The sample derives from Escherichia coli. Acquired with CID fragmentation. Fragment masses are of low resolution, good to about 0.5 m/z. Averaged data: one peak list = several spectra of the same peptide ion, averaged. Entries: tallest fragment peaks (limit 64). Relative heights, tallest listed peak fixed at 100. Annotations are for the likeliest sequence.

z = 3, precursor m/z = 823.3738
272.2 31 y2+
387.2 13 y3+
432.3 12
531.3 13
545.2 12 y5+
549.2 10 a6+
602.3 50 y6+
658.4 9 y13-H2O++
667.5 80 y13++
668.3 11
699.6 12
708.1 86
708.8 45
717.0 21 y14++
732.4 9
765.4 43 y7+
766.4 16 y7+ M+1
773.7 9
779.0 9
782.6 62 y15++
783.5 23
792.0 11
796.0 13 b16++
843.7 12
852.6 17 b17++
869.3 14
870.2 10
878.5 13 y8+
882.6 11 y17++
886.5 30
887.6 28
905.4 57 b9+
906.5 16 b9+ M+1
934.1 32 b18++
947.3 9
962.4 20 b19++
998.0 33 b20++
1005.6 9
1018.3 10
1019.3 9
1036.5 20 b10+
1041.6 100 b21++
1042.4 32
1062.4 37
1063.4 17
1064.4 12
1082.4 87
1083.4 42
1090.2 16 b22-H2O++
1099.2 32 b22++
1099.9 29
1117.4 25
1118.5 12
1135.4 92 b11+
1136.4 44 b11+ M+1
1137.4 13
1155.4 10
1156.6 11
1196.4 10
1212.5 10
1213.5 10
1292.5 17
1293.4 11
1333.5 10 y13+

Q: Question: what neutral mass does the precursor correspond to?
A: Applying (m/z − 1.00728) × 3 yields 2467.100 Da.

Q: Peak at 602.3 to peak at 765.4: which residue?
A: The spacing of 163.1 matches tyrosine (Y), whose residue mass is 163.1.

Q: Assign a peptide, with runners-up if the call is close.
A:
1. EAMGSTQSIMVGPDGELYGASDPR (0.99)